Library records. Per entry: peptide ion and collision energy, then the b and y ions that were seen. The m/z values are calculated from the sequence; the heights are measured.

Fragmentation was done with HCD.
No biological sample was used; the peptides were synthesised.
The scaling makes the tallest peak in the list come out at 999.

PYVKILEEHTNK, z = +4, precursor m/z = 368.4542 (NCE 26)
147.113 150 y1
181.605 20 y3++
244.647 80 b4++
250.135 100 y4++
261.123 709 b2
261.156 130 y2
290.815 40 y7+++
301.189 200 b5++
314.656 110 y5++
328.510 110 y8+++
357.731 40 b6++
360.192 480 b3
362.203 400 y3
370.538 140 b9+++
371.208 80 y9+++
379.177 200 y6++
404.231 210 y10+++
422.252 30 b7++
435.719 999 y7++
442.235 180 b11+++
458.586 779 y11+++
486.774 40 b8++
488.287 150 b4
492.261 280 y8++
499.262 150 y4
555.303 40 b9++
556.309 420 y9++
601.371 40 b5
605.843 90 y10++
628.305 200 y5
757.348 240 y6
870.432 130 y7
983.516 60 y8

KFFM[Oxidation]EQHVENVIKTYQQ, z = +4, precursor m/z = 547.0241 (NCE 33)
147.076 999 y1
275.135 30 y2
276.171 60 b2
423.239 20 b3
469.224 80 b11+++
482.721 300 b7++
532.255 170 b8++
539.246 10 y4
583.299 60 b14+++
596.776 290 b9++
637.309 20 y15+++
637.654 50 b15+++
653.798 999 b10++
667.341 210 y5
680.340 60 b16+++
703.332 619 b11++
759.874 170 b12++
780.425 50 y6
823.922 10 b13++
827.376 40 b6
874.445 20 b14++
964.435 40 b7
1063.503 20 b8

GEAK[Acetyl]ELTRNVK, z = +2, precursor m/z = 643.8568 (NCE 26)
147.113 280 y1
187.071 150 b2
246.181 60 y2
258.108 70 b3
360.224 60 y3
428.214 140 b4
464.248 110 b8++
515.306 240 y8++
516.325 120 y4
521.270 340 b9++
550.825 999 y9++
557.257 60 b5
570.804 130 b10++
615.346 80 y10++
617.373 170 y5
670.341 30 b6
730.457 280 y6
859.500 440 y7
927.489 120 b8
1029.605 100 y8
1041.532 290 b9
1100.642 80 y9
1140.601 430 b10

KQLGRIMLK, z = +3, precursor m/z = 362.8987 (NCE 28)
147.113 999 y1
257.161 42 b2
260.197 271 y2
292.187 62 b5++
348.729 104 b6++
359.226 146 y6++
370.245 62 b3
391.237 83 y3
414.250 271 b7++
415.768 687 y7++
470.792 916 b8++
479.797 729 y8++
504.321 83 y4
696.452 42 b6
717.444 437 y6
827.492 125 b7
830.528 271 y7

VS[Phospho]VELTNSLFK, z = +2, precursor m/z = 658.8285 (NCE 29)
147.113 340 y1
267.074 180 b2
294.181 310 y2
476.261 60 y8++
494.297 160 y4
608.340 280 y5
709.388 899 y6
822.472 999 y7
951.515 989 y8
1050.583 180 y9
1217.581 70 y10

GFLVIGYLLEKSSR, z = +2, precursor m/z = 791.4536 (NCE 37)
175.119 40 y1
205.097 370 b2
262.151 30 y2
318.181 879 b3
349.183 60 y3
416.748 20 y7++
417.250 160 b4
477.278 180 y4
498.280 20 y8++
526.790 80 y9++
583.332 70 y10++
606.321 120 y5
632.867 20 y11++
689.409 20 y12++
719.405 190 y6
832.489 200 y7
995.552 190 y8
1052.573 999 y9
1165.658 719 y10
1264.726 210 y11
1377.810 30 y12

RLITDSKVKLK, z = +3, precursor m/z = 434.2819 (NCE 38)
147.113 310 y1
260.197 320 y2
270.192 300 b2
308.231 40 y5++
351.747 60 y6++
383.277 260 b3
388.292 160 y3
457.277 40 b8++
484.324 120 b4
487.360 350 y4
521.324 20 b9++
599.351 999 b5
615.455 50 y5
686.383 180 b6
702.487 20 y6
814.478 140 b7
913.547 50 b8

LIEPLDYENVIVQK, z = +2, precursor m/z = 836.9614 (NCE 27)
147.113 50 y1
227.175 500 b2
275.171 110 y2
356.218 190 b3
374.240 170 y3
453.271 20 b4
487.324 110 y4
566.355 10 b5
586.392 30 y5
610.830 20 y10++
659.356 999 y11++
681.382 10 b6
700.435 80 y6
723.877 140 y12++
829.478 110 y7
992.541 120 y8
1107.568 160 y9
1186.599 20 b10
1220.652 50 y10
1299.683 10 b11
1317.705 460 y11
1446.747 110 y12

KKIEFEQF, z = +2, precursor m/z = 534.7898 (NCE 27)
166.086 999 y1
257.197 70 b2
294.145 270 y2
370.281 150 b3
388.221 130 b6++
423.187 60 y3
452.250 380 b7++
499.324 200 b4
570.256 40 y4
646.392 190 b5
775.435 490 b6
903.493 420 b7
940.477 50 y7

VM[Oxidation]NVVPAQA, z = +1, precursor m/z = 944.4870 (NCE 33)
218.114 260 y2
247.111 280 b2
289.151 100 y3
361.154 799 b3
386.203 889 y4
460.222 999 b4
485.272 150 y5
559.291 150 b5
727.381 10 b7
855.439 20 b8

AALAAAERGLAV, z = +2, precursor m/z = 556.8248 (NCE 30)
118.086 150 y1
143.081 180 b2
189.123 310 y2
256.166 659 b3
327.203 300 b4
393.727 10 y8++
398.240 120 b5
406.225 50 b9++
462.767 30 b10++
469.277 20 b6
485.788 40 y10++
498.285 20 b11++
515.330 80 y5
598.320 60 b7
644.373 220 y6
715.410 579 y7
754.421 50 b8
786.447 999 y8
811.442 150 b9
857.484 839 y9
924.526 290 b10
970.568 150 y10
995.563 100 b11

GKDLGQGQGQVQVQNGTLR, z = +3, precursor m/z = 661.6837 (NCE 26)
175.119 110 y1
186.124 90 b2
288.203 40 y2
301.151 40 b3
344.690 90 y6++
394.225 70 y7++
414.235 120 b4
421.212 30 b9++
446.272 190 y4
458.254 70 y8++
471.256 60 b5
485.241 140 b10++
507.788 130 y9++
534.775 210 b11++
560.315 480 y5
598.805 180 b12++
599.315 240 b6
600.328 90 y11++
648.339 140 b13++
656.336 130 b7
688.374 999 y6
692.868 130 y13++
712.368 50 b14++
769.390 40 b15++
784.395 180 b8
785.408 130 y15++
787.442 919 y7
841.416 70 b9
915.501 769 y8
969.475 320 b10
1014.569 240 y9
1068.543 250 b11
1196.602 100 b12
1199.649 60 y11
1295.670 80 b13

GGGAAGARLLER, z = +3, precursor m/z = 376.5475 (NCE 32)
115.050 180 b2
172.072 140 b3
175.119 390 y1
243.109 40 b4
304.162 40 y2
356.198 20 b9++
407.748 519 y7++
417.246 70 y3
443.267 999 y8++
478.785 320 y9++
507.296 450 y10++
530.330 110 y4
535.807 40 y11++